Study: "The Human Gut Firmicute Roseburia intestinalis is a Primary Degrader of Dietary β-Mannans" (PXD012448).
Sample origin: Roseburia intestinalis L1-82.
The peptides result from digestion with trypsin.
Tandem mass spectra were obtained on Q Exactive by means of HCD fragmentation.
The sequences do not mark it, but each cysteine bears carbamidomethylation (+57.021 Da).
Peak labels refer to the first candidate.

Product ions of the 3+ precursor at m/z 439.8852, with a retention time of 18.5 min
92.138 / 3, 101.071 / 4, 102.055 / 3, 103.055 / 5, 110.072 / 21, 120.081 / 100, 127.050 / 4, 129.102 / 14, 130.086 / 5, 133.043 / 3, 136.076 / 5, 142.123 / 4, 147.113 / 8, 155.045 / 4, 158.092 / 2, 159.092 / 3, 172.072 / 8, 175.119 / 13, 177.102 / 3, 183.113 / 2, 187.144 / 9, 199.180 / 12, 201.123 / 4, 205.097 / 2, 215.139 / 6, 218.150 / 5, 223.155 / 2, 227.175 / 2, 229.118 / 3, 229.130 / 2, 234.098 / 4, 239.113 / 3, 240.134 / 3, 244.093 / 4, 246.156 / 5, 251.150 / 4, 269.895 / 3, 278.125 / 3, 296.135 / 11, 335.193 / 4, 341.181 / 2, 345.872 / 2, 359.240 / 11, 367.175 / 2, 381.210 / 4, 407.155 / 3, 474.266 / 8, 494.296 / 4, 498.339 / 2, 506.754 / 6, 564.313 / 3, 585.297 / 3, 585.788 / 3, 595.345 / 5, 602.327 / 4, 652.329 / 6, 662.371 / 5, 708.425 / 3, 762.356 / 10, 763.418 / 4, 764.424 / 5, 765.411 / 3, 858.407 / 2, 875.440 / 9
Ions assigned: 175.119 is y1, 246.156 is y2, 359.240 is y3, 474.266 is y4, 602.327 is y5, 762.356 is y6, 875.440 is y7, 506.754 is y8^2, 585.788 is y10^2, 205.097 is b2, 158.092 is y1-NH3, 229.130 is y2-NH3, 585.297 is y5-NH3, 858.407 is y7-NH3, 177.102 is a2, 201.123 is internal DL-CO, 223.155 is internal HL-CO, 229.118 is internal DL, 239.113 is internal TH, 244.093 is internal QD, 251.150 is internal HL, 278.125 is internal GTH-H2O, 296.135 is internal GTH, 101.071 is Q immonium, 110.072 is H immonium, 120.081 is F immonium, 133.043 is C(cam) immonium
Peptide matches:
1. FGTHLCQDLAR, probability 99%
Mods: only the fixed ones
Elemental formula: C56H88N18O17S
Monoisotopic mass: 1316.6296 Da
Mass error: +3.2 ppm
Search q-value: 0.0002
Protein match: Ktr system potassium uptake protein A (ktrA, C7G7C0)
Protein's organism: Roseburia intestinalis
Neutral mass: 1316.634 Da